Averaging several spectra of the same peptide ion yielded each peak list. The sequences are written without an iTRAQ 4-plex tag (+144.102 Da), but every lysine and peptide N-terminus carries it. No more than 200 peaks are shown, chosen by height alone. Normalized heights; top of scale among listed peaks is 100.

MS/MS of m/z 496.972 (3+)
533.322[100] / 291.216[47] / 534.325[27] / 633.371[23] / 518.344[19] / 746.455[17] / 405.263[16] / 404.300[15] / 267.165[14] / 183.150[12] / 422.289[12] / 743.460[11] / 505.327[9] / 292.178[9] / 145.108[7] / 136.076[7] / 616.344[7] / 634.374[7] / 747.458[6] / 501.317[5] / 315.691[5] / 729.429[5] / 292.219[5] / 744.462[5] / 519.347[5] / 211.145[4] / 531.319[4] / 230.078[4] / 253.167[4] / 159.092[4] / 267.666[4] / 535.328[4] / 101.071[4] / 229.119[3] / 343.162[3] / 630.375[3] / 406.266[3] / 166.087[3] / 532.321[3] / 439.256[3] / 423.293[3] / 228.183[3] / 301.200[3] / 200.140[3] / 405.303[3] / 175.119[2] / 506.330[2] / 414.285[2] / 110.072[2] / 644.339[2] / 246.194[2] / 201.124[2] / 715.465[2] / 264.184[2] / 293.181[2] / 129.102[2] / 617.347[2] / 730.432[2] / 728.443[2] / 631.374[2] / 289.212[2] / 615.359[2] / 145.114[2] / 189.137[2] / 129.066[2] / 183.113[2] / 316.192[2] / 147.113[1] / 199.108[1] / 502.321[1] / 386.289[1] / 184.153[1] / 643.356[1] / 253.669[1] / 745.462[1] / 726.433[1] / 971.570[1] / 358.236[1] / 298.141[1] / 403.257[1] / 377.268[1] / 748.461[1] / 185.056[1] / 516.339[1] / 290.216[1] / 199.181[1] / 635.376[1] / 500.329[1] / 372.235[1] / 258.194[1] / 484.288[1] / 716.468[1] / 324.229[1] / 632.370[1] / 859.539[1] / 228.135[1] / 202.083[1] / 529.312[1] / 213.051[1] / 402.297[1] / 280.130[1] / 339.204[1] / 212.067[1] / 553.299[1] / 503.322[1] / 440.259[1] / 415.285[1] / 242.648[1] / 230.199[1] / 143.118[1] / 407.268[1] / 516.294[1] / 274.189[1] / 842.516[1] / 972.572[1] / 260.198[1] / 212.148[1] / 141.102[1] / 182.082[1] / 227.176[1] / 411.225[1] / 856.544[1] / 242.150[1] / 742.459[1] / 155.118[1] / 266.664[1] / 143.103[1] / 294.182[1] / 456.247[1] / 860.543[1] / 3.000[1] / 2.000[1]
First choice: FLQPLLDNIK
Confidence: secure, 99%
Other candidates: -
Modifications: only the fixed ones | Order taken from the database: none
Annotated peaks:
533.322	b3
291.216	y1
534.325	b3 iso1
633.371	y4
518.344	y3
746.455	y5
405.263	b2
404.300	y2
183.150	int PL-CO
743.460	b5
505.327	a3
292.178	b1
145.108	tag ion
616.344	y4-NH3
634.374	y4 iso1
747.458	y5 iso1
501.317	y3-NH3
729.429	y5-NH3
292.219	y1 iso1
744.462	b5 iso1
519.347	y3 iso1
211.145	int PL
230.078	int DN
535.328	b3 iso2
101.071	imm(Q)
229.119	int LD
343.162	int LDN
630.375	b4
406.266	b2 iso1
439.256	int PLLD
200.140	int NI-CO
405.303	y2 iso1
506.330	a3 iso1
201.124	int LD-CO
715.465	a5
264.184	a1
293.181	b1 iso1
617.347	y4-NH3 iso1
730.432	y5-NH3 iso1
728.443	y5-H2O
631.374	b4 iso1
615.359	y4-H2O
502.321	y3-NH3 iso1
386.289	y2-H2O
184.153	int PL-CO iso1
745.462	b5 iso2
726.433	b5-NH3
971.570	b7
377.268	a2
748.461	y5 iso2
199.181	int LL-CO
635.376	y4 iso2
500.329	y3-H2O
716.468	a5 iso1
324.229	int PLL
632.370	b4 iso2
859.539	y6
228.135	int NI
202.083	int DN-CO
339.204	int LQP
553.299	int PLLDN
503.322	y3-NH3 iso2
440.259	int PLLD iso1
407.268	b2 iso2
516.294	b3-NH3
274.189	y1-NH3
842.516	y6-NH3
972.572	b7 iso1
212.148	int PL iso1
227.176	int LL
856.544	b6
242.150	int LQ
294.182	b1 iso2
456.247	int LLDN
860.543	y6 iso1

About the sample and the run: The sample comes from Plasmodium falciparum. Method used for fragmentation: HCD.